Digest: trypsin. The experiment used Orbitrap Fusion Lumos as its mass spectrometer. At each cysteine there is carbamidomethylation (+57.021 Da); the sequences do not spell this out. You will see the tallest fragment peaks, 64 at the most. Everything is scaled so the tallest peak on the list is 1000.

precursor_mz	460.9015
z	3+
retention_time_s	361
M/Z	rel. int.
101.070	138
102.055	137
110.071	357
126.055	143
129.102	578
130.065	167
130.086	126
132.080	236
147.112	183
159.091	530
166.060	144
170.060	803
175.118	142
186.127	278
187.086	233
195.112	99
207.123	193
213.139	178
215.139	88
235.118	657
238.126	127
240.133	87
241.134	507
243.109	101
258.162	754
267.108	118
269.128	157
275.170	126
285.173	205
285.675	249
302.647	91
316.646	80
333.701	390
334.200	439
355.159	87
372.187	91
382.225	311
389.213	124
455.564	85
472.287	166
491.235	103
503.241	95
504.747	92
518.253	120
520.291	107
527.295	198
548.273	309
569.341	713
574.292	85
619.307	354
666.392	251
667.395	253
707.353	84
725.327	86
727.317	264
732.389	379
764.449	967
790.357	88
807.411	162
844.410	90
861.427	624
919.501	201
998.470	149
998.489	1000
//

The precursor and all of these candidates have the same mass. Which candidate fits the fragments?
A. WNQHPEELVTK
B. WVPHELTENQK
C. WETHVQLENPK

Answer: B
Series b and y, matched ions: 1 for A, 10 for B and 1 for C.

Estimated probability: 99%
Peak identities: y8 (998.489), a2 (258.162), y7 (861.427), y1-H2O (129.102), Imm-W (159.091), y6 (732.389), Imm-H (110.071), y5 (619.307), y9++ (548.273), y1 (147.112), Imm-Q (101.070), Imm-E (102.055), y1-NH3 (130.086), y2 (275.170), y3 (389.213), y4 (518.253), y8-NH3++ (491.235), y3++ (195.112), y3-NH3 (372.187), y7-NH3 (844.410)